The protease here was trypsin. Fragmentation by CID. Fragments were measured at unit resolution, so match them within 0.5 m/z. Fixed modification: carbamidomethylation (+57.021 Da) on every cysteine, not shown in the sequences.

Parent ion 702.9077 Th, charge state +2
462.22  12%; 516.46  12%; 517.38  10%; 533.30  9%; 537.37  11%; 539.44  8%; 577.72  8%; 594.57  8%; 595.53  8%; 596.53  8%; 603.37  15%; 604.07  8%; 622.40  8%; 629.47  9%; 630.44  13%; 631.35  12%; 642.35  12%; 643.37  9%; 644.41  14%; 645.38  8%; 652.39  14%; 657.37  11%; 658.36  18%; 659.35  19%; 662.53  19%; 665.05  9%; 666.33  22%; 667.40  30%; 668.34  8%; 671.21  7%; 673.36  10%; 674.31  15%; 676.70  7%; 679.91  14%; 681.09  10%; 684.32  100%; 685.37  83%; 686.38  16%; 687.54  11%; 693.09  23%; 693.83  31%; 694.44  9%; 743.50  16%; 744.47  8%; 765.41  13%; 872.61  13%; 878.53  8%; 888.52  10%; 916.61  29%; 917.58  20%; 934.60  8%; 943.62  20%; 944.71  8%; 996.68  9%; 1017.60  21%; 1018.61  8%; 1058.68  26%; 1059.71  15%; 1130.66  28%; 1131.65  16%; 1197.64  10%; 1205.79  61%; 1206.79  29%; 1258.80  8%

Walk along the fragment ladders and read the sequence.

At charge 2+, a precursor m/z of 702.9077 gives a neutral mass of 1403.801 Da.

Take water plus a proton (19.018) as the start and read the y series from the C-terminus:
y ion 517.38: +498.36 = a stretch of undetermined residues
y ion 630.44: +113.06 = L/I
y ion 743.50: +113.06 = L/I
y ion 872.61: +129.11 = E
y ion 943.62: +71.01 = A
y ion 1058.68: +115.06 = D
y ion 1205.79: +147.11 = F
Difference between MH+ and the last y ion: 199.02 = a mass that would fit A + K/Q

From a start of one proton (1.007), the b ions read from the N-terminal end:
b ion 462.22: +461.21 = a stretch of undetermined residues
b ion 533.30: +71.08 = A
b ion 888.52: +355.22 = a stretch of undetermined residues
b ion 1017.60: +129.08 = E
b ion 1130.66: +113.06 = L/I
b ion 1258.80: +128.14 = K/Q
End of the b ladder to MH+ - H2O: 128.00 = K/Q

Combined: [199.02 Da]FDAELLEL(K/Q)(K/Q). These steps give only the mass of each gap. Any L could be I.

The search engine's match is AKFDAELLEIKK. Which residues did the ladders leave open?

Gap 199.02 -> AK (199.132)
Its calculated mass is 1403.802 Da, and the precursor gives 1403.801.

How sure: 99%
Interpreted peaks: b4 462.22, y4 517.38, b5 533.30, y10-H2O^2+ 594.57, y10^2+ 603.37, y5 630.44, b6-H2O 644.41, y11^2+ 667.40, parent-H2O^2+ 693.83, y6 743.50, y6 isotope 744.47, y7 872.61, b8 888.52, y8 943.62, y8 isotope 944.71, b9 1017.60, b9 isotope 1018.61, y9 1058.68, y9 isotope 1059.71, b10 1130.66, b10 isotope 1131.65, y10 1205.79, y10 isotope 1206.79, b11 1258.80